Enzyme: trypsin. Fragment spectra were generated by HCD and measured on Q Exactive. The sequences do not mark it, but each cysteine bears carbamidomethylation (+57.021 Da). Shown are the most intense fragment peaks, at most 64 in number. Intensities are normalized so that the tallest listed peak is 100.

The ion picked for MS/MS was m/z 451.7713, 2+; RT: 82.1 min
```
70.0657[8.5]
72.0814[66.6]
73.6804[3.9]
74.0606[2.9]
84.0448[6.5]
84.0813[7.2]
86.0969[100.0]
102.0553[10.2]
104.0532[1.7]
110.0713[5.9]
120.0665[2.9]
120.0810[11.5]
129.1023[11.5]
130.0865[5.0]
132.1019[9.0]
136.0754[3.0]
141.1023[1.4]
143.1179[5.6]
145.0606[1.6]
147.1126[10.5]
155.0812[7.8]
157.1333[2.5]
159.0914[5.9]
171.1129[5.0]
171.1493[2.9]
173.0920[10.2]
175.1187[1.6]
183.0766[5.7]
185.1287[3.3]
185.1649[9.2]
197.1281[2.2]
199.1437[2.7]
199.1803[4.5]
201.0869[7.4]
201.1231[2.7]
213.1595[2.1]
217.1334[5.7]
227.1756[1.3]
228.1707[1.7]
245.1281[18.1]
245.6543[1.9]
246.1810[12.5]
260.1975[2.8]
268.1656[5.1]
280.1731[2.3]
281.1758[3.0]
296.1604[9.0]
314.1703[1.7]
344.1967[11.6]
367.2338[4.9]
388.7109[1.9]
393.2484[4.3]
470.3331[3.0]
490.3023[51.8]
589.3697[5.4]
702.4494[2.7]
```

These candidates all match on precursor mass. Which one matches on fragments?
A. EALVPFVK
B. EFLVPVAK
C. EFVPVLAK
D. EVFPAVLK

A fits best.

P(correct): 99%
Annotated peaks:
70.0657: imm. P
72.0814: imm. V
84.0448: imm. E-H2O
84.0813: imm. K-NH3
86.0969: imm. L/I
102.0553: a1
120.0810: imm. F
129.1023: y1-H2O
130.0865: y1-NH3
147.1126: y1
157.1333: AL-CO internal
173.0920: a2
183.0766: b2-H2O
185.1287: AL internal
185.1649: LV-CO internal
197.1281: VP internal
201.0869: b2
213.1595: LV internal
217.1334: PF-CO internal
228.1707: y2-H2O
245.1281: PF internal
245.6543: y4++
246.1810: y2
296.1604: b3-H2O
314.1703: b3
344.1967: VPF internal
393.2484: y3
490.3023: y4
589.3697: y5
702.4494: y6